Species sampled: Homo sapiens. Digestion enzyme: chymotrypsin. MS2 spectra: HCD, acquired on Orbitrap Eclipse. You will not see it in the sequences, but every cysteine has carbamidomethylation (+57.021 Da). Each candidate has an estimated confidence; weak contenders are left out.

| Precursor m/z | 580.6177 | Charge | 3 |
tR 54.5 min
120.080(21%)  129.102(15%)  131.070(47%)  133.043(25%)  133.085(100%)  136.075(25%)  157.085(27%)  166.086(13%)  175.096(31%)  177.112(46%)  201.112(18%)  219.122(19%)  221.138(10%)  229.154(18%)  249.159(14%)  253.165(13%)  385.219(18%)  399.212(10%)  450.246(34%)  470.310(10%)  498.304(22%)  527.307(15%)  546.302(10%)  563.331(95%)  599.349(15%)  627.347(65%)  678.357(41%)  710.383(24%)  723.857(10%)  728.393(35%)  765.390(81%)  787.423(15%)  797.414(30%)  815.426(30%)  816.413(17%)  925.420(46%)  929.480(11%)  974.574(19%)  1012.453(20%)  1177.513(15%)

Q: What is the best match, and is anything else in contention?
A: {"LRDLETSCSDIRQF": "firm"}

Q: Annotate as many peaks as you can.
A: 120.080 -> imm F, 133.043 -> imm C(cam), 166.086 -> y1, 253.165 -> b2-NH3, 385.219 -> b3, 399.212 -> b7-H2O++, 450.246 -> y3, 470.310 -> a4, 498.304 -> b4, 546.302 -> y4-NH3, 563.331 -> y4, 599.349 -> a5, 627.347 -> b5, 678.357 -> y5, 710.383 -> b6-H2O, 723.857 -> b12++, 728.393 -> b6, 765.390 -> y6, 797.414 -> b7-H2O, 815.426 -> b7, 925.420 -> y7, 1012.453 -> y8, 1177.513 -> b10

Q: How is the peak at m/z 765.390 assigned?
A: m/z 765.390 is assigned as y6, that is, the last 6 residues (SDIRQF), charge 1+.

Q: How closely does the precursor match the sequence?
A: The calculated m/z equals 580.6176; accordingly, the error equals +0.3 ppm.

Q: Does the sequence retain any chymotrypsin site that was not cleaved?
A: Cleavage did not occur after L1 and L4; the total is 2.